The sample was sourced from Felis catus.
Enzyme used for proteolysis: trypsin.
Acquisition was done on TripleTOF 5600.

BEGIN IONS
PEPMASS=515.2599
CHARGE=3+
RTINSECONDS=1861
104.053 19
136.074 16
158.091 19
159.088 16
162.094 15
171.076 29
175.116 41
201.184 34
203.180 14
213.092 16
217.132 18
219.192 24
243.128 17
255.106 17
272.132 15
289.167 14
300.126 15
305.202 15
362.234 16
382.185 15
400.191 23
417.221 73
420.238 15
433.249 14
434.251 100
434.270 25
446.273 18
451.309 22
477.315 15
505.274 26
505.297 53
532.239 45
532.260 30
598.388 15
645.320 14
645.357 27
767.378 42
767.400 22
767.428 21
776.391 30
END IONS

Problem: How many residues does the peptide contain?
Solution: The peptide has 10 residues.

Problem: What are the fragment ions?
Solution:
175.116  y1+
289.167  y2+
417.221  y3+
532.239  y4+
645.320  y5+
434.251  b1+
505.297  b2+
158.091  y1-NH3+
272.132  y2-NH3+
400.191  y3-NH3+

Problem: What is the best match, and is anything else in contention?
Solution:
#1 (+304.21)-EAFSC(+57.02)IDQNR (90%)